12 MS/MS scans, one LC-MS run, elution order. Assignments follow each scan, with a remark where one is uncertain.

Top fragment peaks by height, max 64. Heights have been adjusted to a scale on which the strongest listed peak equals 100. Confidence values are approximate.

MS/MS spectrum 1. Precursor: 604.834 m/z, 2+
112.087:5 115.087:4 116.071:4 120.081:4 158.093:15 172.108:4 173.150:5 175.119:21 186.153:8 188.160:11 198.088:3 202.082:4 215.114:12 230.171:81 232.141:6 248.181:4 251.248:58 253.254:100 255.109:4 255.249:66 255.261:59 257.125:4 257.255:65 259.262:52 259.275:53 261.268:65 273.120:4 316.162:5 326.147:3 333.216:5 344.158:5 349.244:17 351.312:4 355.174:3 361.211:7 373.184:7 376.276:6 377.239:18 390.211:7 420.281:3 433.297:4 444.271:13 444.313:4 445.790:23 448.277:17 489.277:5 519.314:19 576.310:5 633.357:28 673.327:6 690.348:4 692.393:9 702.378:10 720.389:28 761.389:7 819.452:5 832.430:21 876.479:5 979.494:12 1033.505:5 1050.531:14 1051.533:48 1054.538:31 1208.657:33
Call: [TMT6plex]-FAANSVGTGR, confident, 99%
Matched intensity: 36%
From protein: Hemicentin (MGAL_10B047027, A0A8B6FU41)
Location: 2029-2038
Organism: Mytilus galloprovincialis
Specificity: one end was not made by the enzyme
Peak annotations: cleaved tag at 230.171, prec at 1208.657, b5 at 720.389, b4 at 633.357, y9 at 832.430, y1 at 175.119, b3 at 519.314, b1 at 377.239, a1 at 349.244, b2 at 448.277, y1-NH3 at 158.093, y2-NH3 at 215.114, b5-H2O at 702.378, a5 at 692.393, y8 at 761.389, y4-NH3 at 373.184, y4 at 390.211, y2 at 232.141, y7-NH3 at 673.327, b7 at 876.479, internal-AANS at 344.158, immonium R-NH3 at 112.087, y6 at 576.310, y3-NH3 at 316.162, y5 at 489.277, b6 at 819.452, internal-ANS at 273.120, y7 at 690.348, immonium F at 120.081, internal-ANS-H2O at 255.109, internal-AAN at 257.125, a2 at 420.281

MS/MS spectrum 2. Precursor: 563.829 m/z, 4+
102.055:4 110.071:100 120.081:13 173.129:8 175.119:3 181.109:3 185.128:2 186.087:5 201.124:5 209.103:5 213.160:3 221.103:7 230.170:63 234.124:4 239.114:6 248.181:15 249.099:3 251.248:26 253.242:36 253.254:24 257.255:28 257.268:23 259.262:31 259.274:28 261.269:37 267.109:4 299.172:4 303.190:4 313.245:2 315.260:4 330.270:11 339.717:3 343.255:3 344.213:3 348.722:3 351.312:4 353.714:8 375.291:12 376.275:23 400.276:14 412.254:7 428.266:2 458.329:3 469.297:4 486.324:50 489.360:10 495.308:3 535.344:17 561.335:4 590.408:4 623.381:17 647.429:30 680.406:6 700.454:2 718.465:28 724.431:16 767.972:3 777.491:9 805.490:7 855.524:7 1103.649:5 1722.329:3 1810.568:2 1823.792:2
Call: K[TMT6plex]QHTVLANFEHAGTLK[TMT6plex], possible, 55%; [TMT6plex]-KQHTVLANFEHAGTLK[TMT6plex], possible, 45%
Localization is not certain.
From protein: Vitellinogen open beta-sheet domain-containing protein (MGAL_10B011716, A0A8B6HL13)
Location: 2144-2159
Organism: Mytilus galloprovincialis
Peak annotations under the best match: immonium H at 110.071, cleaved tag at 230.170, b2 at 486.324, y4 at 647.429, y5 at 718.465, y1 at 376.275, b3 at 623.381, b4 at 724.431, immonium F at 120.081, a1 at 330.270, y2 at 489.360, b4-H2O²⁺ at 353.714, internal-TV-CO at 173.129, b5-H2O at 805.490, y6 at 855.524, internal-HT-H2O at 221.103, b5²⁺ at 412.254, internal-HT at 239.114, internal-TV at 201.124, b8-H2O at 1103.649, internal-AN at 186.087, internal-HA at 209.103, internal-EH at 267.109, b3-H2O²⁺ at 303.190, y3 at 590.408, b8²⁺ at 561.335, internal-LAN at 299.172, b2-NH3 at 469.297, immonium E at 102.055, internal-VL at 213.160, b7-H2O²⁺ at 495.308, internal-EH-H2O at 249.099, a2 at 458.329, internal-HA-CO at 181.109, y6²⁺ at 428.266, internal-LA at 185.128, y5-H2O at 700.454

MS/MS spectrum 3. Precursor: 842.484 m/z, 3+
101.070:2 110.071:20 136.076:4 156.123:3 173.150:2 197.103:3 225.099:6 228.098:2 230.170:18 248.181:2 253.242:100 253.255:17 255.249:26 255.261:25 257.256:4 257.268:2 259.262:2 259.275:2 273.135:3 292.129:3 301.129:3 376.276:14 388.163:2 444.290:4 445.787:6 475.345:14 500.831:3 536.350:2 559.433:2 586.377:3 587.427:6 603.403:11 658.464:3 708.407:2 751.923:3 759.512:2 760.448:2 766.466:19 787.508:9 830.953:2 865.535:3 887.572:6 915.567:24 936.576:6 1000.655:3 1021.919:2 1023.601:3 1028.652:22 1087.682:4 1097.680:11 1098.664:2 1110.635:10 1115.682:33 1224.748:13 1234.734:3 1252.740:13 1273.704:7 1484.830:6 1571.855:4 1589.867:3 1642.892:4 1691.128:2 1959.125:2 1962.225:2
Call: [TMT6plex]-K[TMT6plex]AEQISHYSSAVYQVK[TMT6plex], confident, 99%
Matched intensity: 61%
From protein: Vitellogenin (MGAL_10B083961, A0A8B6F3S5)
Location: 1688-1703
Organism: Mytilus galloprovincialis
Specificity: one end was not made by the enzyme
Peak annotations: b6 at 1115.682, b4 at 915.567, b5 at 1028.652, immonium H at 110.071, y4 at 766.466, cleaved tag at 230.170, y1 at 376.276, y2 at 475.345, b7 at 1252.740, a7 at 1224.748, y3 at 603.403, b6-H2O at 1097.680, y8 at 1110.635, b3 at 787.508, y9 at 1273.704, y6 at 936.576, b9-H2O at 1484.830, a4 at 887.572, internal-SH at 225.099, b1 at 587.427, immonium Y at 136.076, b11-H2O at 1642.892, b10-H2O at 1571.855, a6 at 1087.682, y3-NH3 at 586.377, internal-SH-CO at 197.103, b7-H2O at 1234.734, y5 at 865.535, b2 at 658.464, internal-HY-CO at 273.135, internal-HY at 301.129, internal-YQ at 292.129, a5 at 1000.655, y7 at 1023.601, b10 at 1589.867, b9²⁺ at 751.923, a3 at 759.512, b6-NH3 at 1098.664, a1 at 559.433, internal-SHY at 388.163, b8²⁺ at 708.407, b11²⁺ at 830.953, immonium Q at 101.070

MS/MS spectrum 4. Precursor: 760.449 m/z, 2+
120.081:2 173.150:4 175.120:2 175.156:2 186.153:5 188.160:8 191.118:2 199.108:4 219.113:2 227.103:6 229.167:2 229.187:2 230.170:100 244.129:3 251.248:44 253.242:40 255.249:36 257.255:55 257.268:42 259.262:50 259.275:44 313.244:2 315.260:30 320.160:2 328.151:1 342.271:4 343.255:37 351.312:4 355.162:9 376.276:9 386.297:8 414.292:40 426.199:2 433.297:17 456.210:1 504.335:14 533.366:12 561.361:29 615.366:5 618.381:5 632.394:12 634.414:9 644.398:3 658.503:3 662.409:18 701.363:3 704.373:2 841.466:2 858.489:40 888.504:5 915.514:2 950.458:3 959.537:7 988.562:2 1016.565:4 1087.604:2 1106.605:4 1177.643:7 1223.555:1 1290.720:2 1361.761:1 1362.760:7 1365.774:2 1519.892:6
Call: [TMT6plex]-IAFTPEQAGK[TMT6plex], likely, 75%
Peak annotations: cleaved tag at 230.170, b2 at 414.292, y6 at 858.489, b1 at 343.255, a1 at 315.260, b3 at 561.361, b4 at 662.409, y2 at 433.297, y3 at 504.335, a3 at 533.366, y4 at 632.394, internal-PEQ at 355.162, y1 at 376.276, a4 at 634.414, a2 at 386.297, y7 at 959.537, y9 at 1177.643, prec at 1519.892, y4-NH3 at 615.366, b6 at 888.504, b7 at 1016.565, y8 at 1106.605, b4-H2O at 644.398, internal-PEQA at 426.199, a7 at 988.562, internal-AFT at 320.160, immonium F at 120.081, y6-NH3 at 841.466, b8 at 1087.604, internal-TPE at 328.151, internal-TPEQ at 456.210

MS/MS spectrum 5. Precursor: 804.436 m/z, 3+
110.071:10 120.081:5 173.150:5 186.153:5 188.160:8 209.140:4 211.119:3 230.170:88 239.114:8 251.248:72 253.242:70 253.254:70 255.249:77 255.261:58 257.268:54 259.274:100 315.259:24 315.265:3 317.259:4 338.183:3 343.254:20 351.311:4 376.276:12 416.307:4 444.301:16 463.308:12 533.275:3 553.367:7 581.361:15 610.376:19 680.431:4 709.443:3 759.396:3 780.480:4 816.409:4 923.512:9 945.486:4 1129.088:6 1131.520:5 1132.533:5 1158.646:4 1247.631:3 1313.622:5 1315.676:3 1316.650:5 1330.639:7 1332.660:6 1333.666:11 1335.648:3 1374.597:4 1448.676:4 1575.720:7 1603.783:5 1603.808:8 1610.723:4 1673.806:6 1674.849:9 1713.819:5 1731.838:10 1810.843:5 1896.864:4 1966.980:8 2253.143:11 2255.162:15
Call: [TMT6plex]-LTHVQDQLEQTSAVFSK[TMT6plex] and a sodium ion in place of a proton (+21.982 Da), position not fixed by the fragments, probable, 90%
From protein: Vitellogenin (MGAL_10B083961, A0A8B6F3S5)
Location: 538-554
Organism: Mytilus galloprovincialis
Peak annotations: cleaved tag at 230.170, a1 at 315.259, b1 at 343.254, y3 at 610.376, b2 at 444.301, b3 at 581.361, y1 at 376.276, y2 at 463.308, immonium H at 110.071, b6 at 923.512, y12 at 1603.808, a3 at 553.367, immonium F at 120.081, b4 at 680.431, b12²⁺ at 816.409, y5 at 780.480, a2 at 416.307, y9 at 1247.631, y4 at 709.443, b9 at 1315.676

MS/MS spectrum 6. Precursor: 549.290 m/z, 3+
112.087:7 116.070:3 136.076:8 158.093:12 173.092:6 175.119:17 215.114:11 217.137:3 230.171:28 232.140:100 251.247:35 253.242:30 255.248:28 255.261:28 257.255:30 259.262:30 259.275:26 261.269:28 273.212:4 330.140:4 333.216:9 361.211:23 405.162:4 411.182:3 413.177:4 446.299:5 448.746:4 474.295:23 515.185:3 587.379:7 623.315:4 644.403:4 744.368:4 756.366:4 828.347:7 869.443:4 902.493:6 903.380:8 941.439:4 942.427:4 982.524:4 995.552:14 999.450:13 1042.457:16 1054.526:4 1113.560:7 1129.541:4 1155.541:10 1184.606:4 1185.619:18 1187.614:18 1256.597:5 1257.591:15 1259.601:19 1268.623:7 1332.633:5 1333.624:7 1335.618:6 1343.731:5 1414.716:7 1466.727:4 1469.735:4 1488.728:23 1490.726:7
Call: [TMT6plex]-MLIGSGNVIYDGR, carrying a sodium ion in place of a proton (+21.982 Da) at an undetermined site, probable, 90%
Peak annotations: y2 at 232.140, cleaved tag at 230.171, b1 at 361.211, b2 at 474.295, y1 at 175.119, y10-NH3 at 1042.457, y1-NH3 at 158.093, y2-NH3 at 215.114, y11-NH3 at 1155.541, a1 at 333.216, immonium Y at 136.076, b11 at 1414.716, b3 at 587.379, y12-NH3 at 1268.623, immonium R-NH3 at 112.087, b7 at 902.493, a2 at 446.299, y6 at 744.368, b4 at 644.403, y4-NH3 at 515.185

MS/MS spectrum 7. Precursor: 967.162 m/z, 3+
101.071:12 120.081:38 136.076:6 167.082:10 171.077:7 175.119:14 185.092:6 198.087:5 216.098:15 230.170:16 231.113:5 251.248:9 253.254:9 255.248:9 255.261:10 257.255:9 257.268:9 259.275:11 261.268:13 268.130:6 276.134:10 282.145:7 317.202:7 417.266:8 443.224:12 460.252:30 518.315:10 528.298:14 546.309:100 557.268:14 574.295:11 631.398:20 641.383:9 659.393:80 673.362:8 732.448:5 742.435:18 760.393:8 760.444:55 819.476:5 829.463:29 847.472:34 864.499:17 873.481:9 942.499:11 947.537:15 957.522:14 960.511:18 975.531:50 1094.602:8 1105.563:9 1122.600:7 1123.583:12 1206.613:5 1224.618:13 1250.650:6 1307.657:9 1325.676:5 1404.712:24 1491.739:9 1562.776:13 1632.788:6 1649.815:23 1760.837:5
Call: [TMT6plex]-SGATITSQFQSASPT[Dehydrated]TYSLSVNPSTR, possible, 45%; [TMT6plex]-SGATITSQFQSASPTT[Dehydrated]YSLSVNPSTR, unlikely, 25%; [TMT6plex]-SGATITSQFQSAS[Dehydrated]PTTYSLSVNPSTR, unlikely, 10%
Localization is not certain.
From protein: Vitellogenin (MGAL_10B083961, A0A8B6F3S5)
Location: 977-1002
Organism: Mytilus galloprovincialis
Peak annotations under the best match: b4 at 546.309, b5 at 659.393, b6 at 760.444, b8 at 975.531, immonium F at 120.081, b7 at 847.472, y4 at 460.252, b7-H2O at 829.463, y13 at 1404.712, y16 at 1649.815, a5 at 631.398, y9 at 960.511, b6-H2O at 742.435, cleaved tag at 230.170, internal-SQ at 216.098, a8 at 947.537, b8-H2O at 957.522, b4-H2O at 528.298, y1 at 175.119, y5-NH3 at 557.268, y11 at 1224.618, y15 at 1562.776, y4-NH3 at 443.224, y10 at 1123.583, immonium Q at 101.071, y5 at 574.295, y9-H2O at 942.499, internal-QF at 276.134, a4 at 518.315, internal-SP-H2O at 167.082, b5-H2O at 641.383, y8 at 873.481, y12 at 1307.657, y14 at 1491.739, y7 at 760.393, a3 at 417.266, a9 at 1094.602, y6 at 673.362, internal-PT[Dehydrated]T at 282.145, b1 at 317.202, b9 at 1122.600, internal-SPT[Dehydrated] at 268.130, immonium Y at 136.076, y16-NH3 at 1632.788, internal-SP at 185.092, b10 at 1250.650, y11-H2O at 1206.613, a6 at 732.448, internal-SQ-H2O at 198.087, a7 at 819.476, y17-NH3 at 1760.837

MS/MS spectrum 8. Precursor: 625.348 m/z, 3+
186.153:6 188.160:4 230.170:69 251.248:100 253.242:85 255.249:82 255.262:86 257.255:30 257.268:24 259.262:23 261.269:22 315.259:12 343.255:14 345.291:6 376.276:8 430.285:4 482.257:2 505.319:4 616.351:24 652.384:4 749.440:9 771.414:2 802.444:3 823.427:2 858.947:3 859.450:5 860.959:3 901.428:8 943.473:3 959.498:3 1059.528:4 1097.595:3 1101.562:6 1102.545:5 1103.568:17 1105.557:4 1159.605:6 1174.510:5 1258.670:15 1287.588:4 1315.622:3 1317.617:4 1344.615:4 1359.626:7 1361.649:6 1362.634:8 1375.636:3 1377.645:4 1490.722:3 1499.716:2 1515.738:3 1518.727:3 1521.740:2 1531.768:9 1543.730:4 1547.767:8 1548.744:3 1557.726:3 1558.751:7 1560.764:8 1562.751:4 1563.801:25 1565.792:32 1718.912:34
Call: no reliable match

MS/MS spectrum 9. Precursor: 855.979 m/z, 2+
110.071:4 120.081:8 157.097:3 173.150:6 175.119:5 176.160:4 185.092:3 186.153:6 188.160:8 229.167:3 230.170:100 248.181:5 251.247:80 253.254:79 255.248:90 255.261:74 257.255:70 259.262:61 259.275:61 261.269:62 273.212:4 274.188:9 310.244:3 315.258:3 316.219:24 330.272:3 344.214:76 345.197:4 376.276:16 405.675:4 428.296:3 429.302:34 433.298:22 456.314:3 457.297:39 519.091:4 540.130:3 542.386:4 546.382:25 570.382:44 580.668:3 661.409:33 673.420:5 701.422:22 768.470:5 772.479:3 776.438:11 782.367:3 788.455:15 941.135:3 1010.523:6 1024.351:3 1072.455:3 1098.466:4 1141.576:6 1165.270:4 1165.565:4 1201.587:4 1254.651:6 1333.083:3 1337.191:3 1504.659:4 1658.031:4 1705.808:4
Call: [TMT6plex]-NILMSFN[Deamidated]DIGK[TMT6plex], confident, 99%
Matched intensity: 40%
Peak annotations: cleaved tag at 230.170, b1 at 344.214, b3 at 570.382, b2 at 457.297, a2 at 429.302, y4 at 661.409, y3 at 546.382, a1 at 316.219, b4 at 701.422, y2 at 433.298, y1 at 376.276, b5 at 788.455, y5 at 776.438, immonium F at 120.081, y8 at 1141.576, y9 at 1254.651, a3 at 542.386

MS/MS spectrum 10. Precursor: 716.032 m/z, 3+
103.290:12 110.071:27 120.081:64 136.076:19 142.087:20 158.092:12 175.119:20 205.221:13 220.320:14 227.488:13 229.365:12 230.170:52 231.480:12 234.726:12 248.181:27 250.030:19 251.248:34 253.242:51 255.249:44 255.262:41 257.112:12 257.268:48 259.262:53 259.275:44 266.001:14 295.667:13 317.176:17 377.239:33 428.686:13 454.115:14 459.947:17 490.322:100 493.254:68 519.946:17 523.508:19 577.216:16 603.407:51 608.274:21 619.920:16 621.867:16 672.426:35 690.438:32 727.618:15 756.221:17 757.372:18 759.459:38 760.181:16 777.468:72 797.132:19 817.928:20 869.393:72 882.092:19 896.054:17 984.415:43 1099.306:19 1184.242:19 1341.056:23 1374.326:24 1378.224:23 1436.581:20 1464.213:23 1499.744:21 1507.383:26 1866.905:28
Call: [TMT6plex]-FLISSAVNTN[Deamidated]GGFDGNFR, probable, 90%
Matched intensity: 40%
From protein: Vitellogenin domain-containing protein (MGAL_10B060088, A0A8B6F476)
Location: 2209-2226
Organism: Mytilus galloprovincialis
Peak annotations: b2 at 490.322, b5 at 777.468, y8 at 869.393, y4 at 493.254, immonium F at 120.081, cleaved tag at 230.170, b3 at 603.407, y9 at 984.415, b5-H2O at 759.459, b4-H2O at 672.426, b1 at 377.239, b4 at 690.438, y5 at 608.274, y1 at 175.119, y1-NH3 at 158.092

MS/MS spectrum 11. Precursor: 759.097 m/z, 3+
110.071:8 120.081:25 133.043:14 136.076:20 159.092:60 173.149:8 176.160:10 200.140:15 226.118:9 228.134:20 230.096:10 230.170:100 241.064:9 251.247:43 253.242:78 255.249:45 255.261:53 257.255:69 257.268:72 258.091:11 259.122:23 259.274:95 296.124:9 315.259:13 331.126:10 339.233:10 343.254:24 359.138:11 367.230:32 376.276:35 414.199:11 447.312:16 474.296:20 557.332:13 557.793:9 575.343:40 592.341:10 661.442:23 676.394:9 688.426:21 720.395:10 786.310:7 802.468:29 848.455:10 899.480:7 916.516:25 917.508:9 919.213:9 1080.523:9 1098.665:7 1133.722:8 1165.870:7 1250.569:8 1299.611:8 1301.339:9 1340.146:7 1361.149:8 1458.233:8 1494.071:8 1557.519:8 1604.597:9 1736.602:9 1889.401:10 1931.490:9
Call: C[Carbamidomethyl]PTDNILSQIK[TMT6plex]DTLAK[TMT6plex], likely, 80%
Peak annotations: cleaved tag at 230.170, y1 at 376.276, y4 at 661.442, y2 at 447.312, a1 at 133.043, b3 at 359.138, b2 at 258.091, a2 at 230.096, y6 at 1133.722

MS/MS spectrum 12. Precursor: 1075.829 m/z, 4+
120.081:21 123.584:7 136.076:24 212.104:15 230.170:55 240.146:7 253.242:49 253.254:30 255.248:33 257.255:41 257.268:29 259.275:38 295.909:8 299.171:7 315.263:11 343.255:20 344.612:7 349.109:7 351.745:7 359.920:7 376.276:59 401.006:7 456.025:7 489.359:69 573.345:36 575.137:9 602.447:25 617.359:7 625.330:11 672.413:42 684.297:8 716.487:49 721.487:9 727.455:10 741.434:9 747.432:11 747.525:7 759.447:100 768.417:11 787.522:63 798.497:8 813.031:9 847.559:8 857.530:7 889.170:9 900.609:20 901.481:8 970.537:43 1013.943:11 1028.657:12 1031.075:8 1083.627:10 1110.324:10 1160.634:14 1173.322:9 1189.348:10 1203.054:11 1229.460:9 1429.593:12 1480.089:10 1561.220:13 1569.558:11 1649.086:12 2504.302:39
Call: [TMT6plex]-LTEVSPNLTQYEK[TMT6plex]VEEANYFN[Deamidated]QSQQLANLLK[TMT6plex], unlikely, 30%; [TMT6plex]-LTEVSPNLTQYEK[TMT6plex]VEEAN[Deamidated]YFNQSQQLANLLK[TMT6plex], unlikely, 25%; [TMT6plex]-LTEVSPNLTQ[Deamidated]YEK[TMT6plex]VEEANYFNQSQQLANLLK[TMT6plex], unlikely, 15%; [TMT6plex]-LTEVSPNLTQYEK[TMT6plex]VEEANYFNQ[Deamidated]SQQLANLLK[TMT6plex], unlikely, 5%
Peak annotations under the best match: b5 at 759.447, y2 at 489.359, y5 at 787.522, y1 at 376.276, cleaved tag at 230.170, y4 at 716.487, b7 at 970.537, b4 at 672.413, b18 at 2504.302, b3 at 573.345, y3 at 602.447, immonium Y at 136.076, immonium F at 120.081, y6 at 900.609, b1 at 343.255, internal-PN at 212.104, y7 at 1028.657, a1 at 315.263, b8 at 1083.627, b5-H2O at 741.434, b14²⁺ at 1031.075, internal-LAN at 299.171

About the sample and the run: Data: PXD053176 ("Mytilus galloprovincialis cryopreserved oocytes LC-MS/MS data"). Taxonomy: Mytilus galloprovincialis. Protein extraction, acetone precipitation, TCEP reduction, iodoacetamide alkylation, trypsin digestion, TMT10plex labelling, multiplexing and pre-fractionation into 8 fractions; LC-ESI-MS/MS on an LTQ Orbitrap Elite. The proteins had been digested by trypsin. Instrument = LTQ Orbitrap Elite.